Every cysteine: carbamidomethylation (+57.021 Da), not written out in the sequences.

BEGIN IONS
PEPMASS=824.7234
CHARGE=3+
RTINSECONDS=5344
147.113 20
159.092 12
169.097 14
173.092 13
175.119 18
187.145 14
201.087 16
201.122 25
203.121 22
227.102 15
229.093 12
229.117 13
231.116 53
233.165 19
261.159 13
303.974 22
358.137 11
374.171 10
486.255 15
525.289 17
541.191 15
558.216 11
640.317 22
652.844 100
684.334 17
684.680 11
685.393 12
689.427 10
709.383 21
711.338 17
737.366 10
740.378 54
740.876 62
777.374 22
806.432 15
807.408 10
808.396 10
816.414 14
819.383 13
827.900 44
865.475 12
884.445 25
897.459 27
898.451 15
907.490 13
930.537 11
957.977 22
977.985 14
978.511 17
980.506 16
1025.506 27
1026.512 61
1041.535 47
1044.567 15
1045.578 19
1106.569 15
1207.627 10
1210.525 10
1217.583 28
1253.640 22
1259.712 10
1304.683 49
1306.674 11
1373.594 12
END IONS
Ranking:
* AENNEFITWNDIQASVDHVNR - 99%
Modified residues: none | Elemental formula: C106H158N32O37 | Monoisotopic mass: 2471.1466 Da | Matched intensity: 24% | Protein match: Ras GTPase-activating-like protein IQGAP1 (IQGAP1, A0A3Q1MIB0) | Protein positions: 510-530 | Species: Bos taurus
Peak identities:
159.092,imm(W)
173.092,a2
175.119,y1
201.087,b2
358.137,internal ENN
525.289,y4
541.191,b5-NH3
558.216,b5
640.317,y5
684.334,y12²⁺
777.374,y13²⁺
819.383,y14-NH3²⁺
827.900,y14²⁺
884.445,y15²⁺
897.459,y8
957.977,y16²⁺
1025.506,y9

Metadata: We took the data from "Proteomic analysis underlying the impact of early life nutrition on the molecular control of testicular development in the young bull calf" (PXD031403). Species sampled: Bos taurus. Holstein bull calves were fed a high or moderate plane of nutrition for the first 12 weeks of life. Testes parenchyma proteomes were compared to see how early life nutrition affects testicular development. Sample details: material: testes parenchyma. Enzymatic digestion was performed using trypsin. Setup: Q Exactive, HCD.